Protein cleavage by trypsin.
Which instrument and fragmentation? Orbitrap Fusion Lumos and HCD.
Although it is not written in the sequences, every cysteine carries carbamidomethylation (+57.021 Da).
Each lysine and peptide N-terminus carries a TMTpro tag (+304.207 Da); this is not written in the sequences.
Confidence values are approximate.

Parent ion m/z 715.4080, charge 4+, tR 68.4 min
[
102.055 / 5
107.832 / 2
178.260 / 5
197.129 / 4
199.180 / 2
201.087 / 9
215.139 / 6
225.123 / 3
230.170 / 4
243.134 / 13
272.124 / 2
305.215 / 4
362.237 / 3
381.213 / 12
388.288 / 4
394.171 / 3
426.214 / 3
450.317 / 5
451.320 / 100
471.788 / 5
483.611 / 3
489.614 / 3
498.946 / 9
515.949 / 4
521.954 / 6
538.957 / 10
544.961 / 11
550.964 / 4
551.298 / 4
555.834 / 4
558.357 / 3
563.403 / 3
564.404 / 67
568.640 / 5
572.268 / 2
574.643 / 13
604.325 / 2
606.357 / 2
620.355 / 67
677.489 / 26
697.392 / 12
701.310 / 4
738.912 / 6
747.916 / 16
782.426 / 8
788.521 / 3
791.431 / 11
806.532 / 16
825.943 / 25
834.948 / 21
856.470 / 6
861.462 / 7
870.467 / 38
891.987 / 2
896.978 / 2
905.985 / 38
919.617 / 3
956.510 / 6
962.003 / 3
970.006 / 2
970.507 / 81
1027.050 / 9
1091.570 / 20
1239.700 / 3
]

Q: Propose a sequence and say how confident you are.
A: GPVVERPAEPGTSSAAELELLK
Estimated confidence: secure

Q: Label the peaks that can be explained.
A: 102.055: E immonium, 197.129: internal PV, 201.087: internal AE, 215.139: internal EL-28, 225.123: internal EL-18, 243.134: internal EL, 272.124: internal AAE, 305.215: cleaved tag, 362.237: b1, 451.320: y1, 471.788: b6^2, 555.834: b8^2, 558.357: b3, 564.404: y2, 620.355: b9^2, 677.489: y3, 697.392: b11^2, 738.912: b12-18^2, 747.916: b12^2, 782.426: b13-18^2, 788.521: y4-18, 791.431: b13^2, 806.532: y4, 825.943: b14-18^2, 834.948: b14^2, 861.462: b15-18^2, 870.467: b15^2, 896.978: b16-18^2, 905.985: b16^2, 919.617: y5, 970.507: b17^2, 1027.050: b18^2, 1091.570: b19^2, 1239.700: b9